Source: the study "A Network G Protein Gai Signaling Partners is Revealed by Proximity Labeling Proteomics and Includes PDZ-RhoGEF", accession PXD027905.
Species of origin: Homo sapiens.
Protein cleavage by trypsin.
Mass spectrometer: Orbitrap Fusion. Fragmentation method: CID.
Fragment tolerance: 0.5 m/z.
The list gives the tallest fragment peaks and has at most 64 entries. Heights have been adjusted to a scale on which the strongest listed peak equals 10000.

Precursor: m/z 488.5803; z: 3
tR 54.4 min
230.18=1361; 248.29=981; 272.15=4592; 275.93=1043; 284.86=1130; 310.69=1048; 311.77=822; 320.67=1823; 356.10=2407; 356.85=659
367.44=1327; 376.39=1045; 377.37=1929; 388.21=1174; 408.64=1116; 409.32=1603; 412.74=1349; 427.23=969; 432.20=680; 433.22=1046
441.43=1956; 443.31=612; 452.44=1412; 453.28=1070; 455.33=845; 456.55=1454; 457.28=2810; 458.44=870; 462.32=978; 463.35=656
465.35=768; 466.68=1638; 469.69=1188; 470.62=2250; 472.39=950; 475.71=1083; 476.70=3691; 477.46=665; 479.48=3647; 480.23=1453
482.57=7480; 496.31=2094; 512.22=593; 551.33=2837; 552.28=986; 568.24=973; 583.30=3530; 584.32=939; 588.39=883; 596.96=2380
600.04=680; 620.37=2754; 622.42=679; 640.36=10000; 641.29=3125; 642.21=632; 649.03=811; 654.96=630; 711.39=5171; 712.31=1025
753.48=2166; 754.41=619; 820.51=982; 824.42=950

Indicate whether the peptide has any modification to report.
Yes. Modification entry: a TMT 6/10/11-plex tag on the N-terminus and carbamidomethylation on C4.

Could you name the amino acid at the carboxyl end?
The residue is arginine (R).

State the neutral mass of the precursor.
1462.719 Da, where the mass equals 3 times (m/z − 1.00728).

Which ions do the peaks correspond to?
272.15,y2 +PR
409.32,y3 +H
496.31,y4 +S
583.30,y5 +S
640.36,y6 +G
320.67,y6++
753.48,y7 +L
377.37,y7++
457.28,y8++ +C(+57.02)
388.21,b2 +(+229.16)-SA
551.33,b3 +Y
711.39,b4 +C(+57.02)
824.42,b5 +L
412.74,b5++
441.43,b6++ +G
596.96,b9++ +SSH
622.42,y6-H2O
432.20,b6-H2O++
482.57,precursor-H2O+++
552.28,b3 isotope
584.32,y5 isotope
641.29,y6 isotope
712.31,b4 isotope
754.41,y7 isotope

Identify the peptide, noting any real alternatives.
(+229.16)-SAYC(+57.02)LGSSHPR
Confidence: high
Close rivals: none in contention